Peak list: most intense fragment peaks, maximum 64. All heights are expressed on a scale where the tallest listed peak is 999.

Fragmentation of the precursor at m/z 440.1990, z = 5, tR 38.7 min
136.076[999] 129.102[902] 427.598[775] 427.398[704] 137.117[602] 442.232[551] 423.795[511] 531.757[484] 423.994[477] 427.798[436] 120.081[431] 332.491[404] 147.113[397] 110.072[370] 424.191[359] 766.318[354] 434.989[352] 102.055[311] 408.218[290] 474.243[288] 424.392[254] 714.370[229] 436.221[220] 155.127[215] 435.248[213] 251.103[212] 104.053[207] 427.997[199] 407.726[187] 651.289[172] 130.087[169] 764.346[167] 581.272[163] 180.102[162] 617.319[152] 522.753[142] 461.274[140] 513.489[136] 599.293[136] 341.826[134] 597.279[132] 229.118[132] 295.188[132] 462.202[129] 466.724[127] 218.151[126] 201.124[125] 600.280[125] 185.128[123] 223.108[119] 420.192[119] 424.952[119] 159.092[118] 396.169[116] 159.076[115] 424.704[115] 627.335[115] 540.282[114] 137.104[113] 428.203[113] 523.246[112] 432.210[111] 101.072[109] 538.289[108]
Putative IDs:
* M[Oxidation]ADFHKEEMDDQDKDKAK | medium, 80%
* MADFHKEEM[Oxidation]DDQDKDKAK | very low, 10%
Protein match: Thyroid hormone receptor-associated protein 3 (THRAP3, Q9Y2W1)
Location: 422-439
Species: Homo sapiens
Peak identities under the best match: 101.07 Q immonium; 102.06 E immonium; 104.05 M immonium; 110.07 H immonium; 120.08 F immonium; 129.10 y(1)-H2O; 130.09 y(1)-NH3; 147.11 y(1); 201.12 y(2)-NH3; 218.15 y(2); 295.19 y(5)^2; 407.73 y(7)-H2O^2; 408.22 y(7)-NH3^2; 427.40 prec-CH4SO^5; 427.60 prec-CH4SO^5 iso1; 427.80 prec-CH4SO^5 iso2; 428.00 prec-CH4SO^5 iso3; 461.27 y(4); 474.24 y(8)^2; 522.75 y(9)-H2O^2; 523.25 y(9)-NH3^2; 531.76 y(9)^2; 597.28 y(10)^2

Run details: The sample was obtained from Homo sapiens. Conditions of this sample: material: prostate tissue, FFPE radical prostatectomy; extract: whole cell protein extract, FASP digest; method: super-SILAC spike-in, SAX fractionation, Q Exactive. The peptides result from digestion with trypsin. Note that fragmentation was by HCD.